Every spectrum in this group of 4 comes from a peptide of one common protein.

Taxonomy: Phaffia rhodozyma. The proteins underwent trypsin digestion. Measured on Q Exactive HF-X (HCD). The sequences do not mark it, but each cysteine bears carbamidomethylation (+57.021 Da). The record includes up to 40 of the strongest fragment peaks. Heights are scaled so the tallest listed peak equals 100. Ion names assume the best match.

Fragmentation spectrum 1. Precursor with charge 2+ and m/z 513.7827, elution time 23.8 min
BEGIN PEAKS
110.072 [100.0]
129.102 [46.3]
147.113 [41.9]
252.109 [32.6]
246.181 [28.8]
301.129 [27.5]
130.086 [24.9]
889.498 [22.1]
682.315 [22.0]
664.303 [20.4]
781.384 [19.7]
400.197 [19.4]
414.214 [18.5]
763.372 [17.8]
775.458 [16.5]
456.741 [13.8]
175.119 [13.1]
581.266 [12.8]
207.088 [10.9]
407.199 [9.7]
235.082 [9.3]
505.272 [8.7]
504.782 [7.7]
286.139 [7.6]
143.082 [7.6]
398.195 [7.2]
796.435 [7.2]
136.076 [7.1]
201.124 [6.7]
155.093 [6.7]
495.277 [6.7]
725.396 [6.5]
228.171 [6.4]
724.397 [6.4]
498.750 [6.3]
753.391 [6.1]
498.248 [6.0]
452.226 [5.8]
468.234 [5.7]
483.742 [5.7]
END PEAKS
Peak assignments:
147.113  y1 +K
246.181  y2 +V
775.458  y7
889.498  y8 +N
252.109  b2 +HN
452.226  b4 +SL
581.266  b5 +E
682.315  b6 +T
781.384  b7 +V
129.102  y1-H2O
130.086  y1-NH3
228.171  y2-H2O
235.082  b2-NH3
664.303  b6-H2O
763.372  b7-H2O
753.391  a7
505.272  precursor-NH3++
201.124  SL internal
110.072  imm. H
Assignment: HNSLETVVK
How sure: 0.99

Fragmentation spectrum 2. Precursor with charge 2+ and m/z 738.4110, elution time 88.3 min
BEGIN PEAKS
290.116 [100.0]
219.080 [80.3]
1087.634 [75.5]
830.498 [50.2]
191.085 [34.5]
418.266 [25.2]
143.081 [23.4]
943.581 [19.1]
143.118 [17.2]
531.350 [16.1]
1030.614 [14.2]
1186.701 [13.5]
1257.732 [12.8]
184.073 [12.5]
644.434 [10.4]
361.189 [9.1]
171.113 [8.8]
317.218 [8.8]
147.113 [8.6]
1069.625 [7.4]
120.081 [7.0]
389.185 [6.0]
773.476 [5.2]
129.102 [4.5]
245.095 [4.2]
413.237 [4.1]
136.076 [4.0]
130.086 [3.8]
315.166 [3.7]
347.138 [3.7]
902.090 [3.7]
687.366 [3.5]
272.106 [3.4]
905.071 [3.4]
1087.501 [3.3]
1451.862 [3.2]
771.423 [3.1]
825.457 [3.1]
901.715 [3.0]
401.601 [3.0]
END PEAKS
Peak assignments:
147.113  y1 +K
317.218  y3 +GL
418.266  y4 +T
531.350  y5 +I
644.434  y6 +I
773.476  y7 +E
830.498  y8 +G
943.581  y9 +L
1030.614  y10 +S
1087.634  y11 +G
1186.701  y12 +V
1257.732  y13 +A
219.080  b2 +SM
290.116  b3 +A
389.185  b4 +V
129.102  y1-H2O
130.086  y1-NH3
1069.625  y11-H2O
272.106  b3-H2O
191.085  a2
361.189  a4
143.118  AV-CO internal
171.113  AV internal
315.166  AVGS internal
413.237  LGEI internal
Assignment: SMAVGSLGEIITGLK
How sure: 0.99

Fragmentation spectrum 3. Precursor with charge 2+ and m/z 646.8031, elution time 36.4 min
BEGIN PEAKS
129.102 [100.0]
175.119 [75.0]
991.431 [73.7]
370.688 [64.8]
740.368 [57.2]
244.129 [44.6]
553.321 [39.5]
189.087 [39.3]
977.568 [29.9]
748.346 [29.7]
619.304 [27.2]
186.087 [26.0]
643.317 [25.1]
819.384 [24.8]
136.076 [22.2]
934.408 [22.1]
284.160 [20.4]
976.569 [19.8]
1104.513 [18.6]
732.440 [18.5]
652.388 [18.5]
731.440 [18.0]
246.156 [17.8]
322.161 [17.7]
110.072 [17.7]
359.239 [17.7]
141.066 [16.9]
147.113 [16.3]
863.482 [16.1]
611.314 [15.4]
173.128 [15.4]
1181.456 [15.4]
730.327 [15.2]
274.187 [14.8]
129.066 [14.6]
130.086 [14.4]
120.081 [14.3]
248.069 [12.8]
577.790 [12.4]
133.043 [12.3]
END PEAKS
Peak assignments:
175.119  y1 +R
274.187  y2 +V
619.304  y5 +SEE
748.346  y6 +E
819.384  y7 +A
934.408  y8 +D
991.431  y9 +G
1104.513  y10 +L
189.087  b2 +TS
284.160  b3-H2O
Assignment: TSLGDAESEEVR
How sure: 0.99

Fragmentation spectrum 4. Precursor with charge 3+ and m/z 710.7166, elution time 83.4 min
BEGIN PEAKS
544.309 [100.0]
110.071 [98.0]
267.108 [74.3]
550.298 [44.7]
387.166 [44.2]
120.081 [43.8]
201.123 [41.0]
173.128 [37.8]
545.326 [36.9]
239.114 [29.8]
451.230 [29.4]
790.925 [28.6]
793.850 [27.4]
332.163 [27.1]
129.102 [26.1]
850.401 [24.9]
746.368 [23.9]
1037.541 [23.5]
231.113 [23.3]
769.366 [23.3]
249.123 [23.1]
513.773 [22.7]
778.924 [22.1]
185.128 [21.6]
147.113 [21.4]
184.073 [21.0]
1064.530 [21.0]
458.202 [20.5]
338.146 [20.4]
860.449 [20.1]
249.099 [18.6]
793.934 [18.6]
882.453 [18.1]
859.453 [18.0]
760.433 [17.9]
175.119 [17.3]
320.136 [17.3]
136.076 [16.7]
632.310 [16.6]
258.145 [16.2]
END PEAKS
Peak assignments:
147.113  y1 +K
544.309  y5
746.368  y7 +SD
859.453  y8 +I
790.925  y14++
267.108  b2 +HE
338.146  b3 +A
451.230  b4 +I
550.298  b5 +V
760.433  b7 +PI
129.102  y1-H2O
258.145  y2-NH3
249.099  b2-H2O
320.136  b3-H2O
239.114  a2
173.128  IS-CO internal
185.128  AI internal
201.123  IS internal
110.071  imm. H
120.081  imm. F
Assignment: HEAIVPILFNHISDPATQK
How sure: 0.99

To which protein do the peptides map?
Karyopherin (Importin) beta 3 (A0A0F7SUH8).

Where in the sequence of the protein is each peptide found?
HNSLETVVK (89-97), TSLGDAESEEVR (176-187), HEAIVPILFNHISDPATQK (429-447), SMAVGSLGEIITGLK (886-900).

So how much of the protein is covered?
5% of the sequence (55 out of 1095 residues).